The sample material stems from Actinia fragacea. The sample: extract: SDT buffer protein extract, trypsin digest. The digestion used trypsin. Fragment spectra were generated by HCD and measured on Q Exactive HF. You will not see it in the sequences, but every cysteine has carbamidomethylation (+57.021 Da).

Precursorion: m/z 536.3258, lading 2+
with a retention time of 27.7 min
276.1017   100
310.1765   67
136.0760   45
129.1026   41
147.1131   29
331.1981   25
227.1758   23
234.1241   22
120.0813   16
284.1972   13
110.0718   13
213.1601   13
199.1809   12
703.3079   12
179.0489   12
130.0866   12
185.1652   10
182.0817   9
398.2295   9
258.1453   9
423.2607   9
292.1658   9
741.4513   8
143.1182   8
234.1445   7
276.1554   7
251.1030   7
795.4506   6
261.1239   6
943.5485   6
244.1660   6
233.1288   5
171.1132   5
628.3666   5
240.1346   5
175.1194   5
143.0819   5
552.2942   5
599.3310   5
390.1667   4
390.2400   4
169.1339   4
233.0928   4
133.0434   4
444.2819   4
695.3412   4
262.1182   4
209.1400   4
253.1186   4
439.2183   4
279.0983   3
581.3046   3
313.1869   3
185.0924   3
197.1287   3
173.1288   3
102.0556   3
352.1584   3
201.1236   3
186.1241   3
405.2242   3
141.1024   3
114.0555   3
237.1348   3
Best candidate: KGELSILPSK
Probability: 0.99
Mods: none
Calculated monoisotopic mass: 1070.6336 Da
Share of listed intensity explained: 22%
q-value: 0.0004
From protein: Lysine--tRNA ligase (LOC116286735, A0A6P8GY45)
Observed mass: 1070.637 Da
Order taken from the database: E3-S5
Matched peaks: y1 (147.1131) | y2 (234.1445) | y3 (331.1981) | y4 (444.2819) | y9 (943.5485) | b2 (186.1241) | b5++ (258.1453) | b6 (628.3666) | b7 (741.4513) | y1-H2O (129.1026) | y1-NH3 (130.0866) | y3-H2O (313.1869) | imm(E) (102.0556)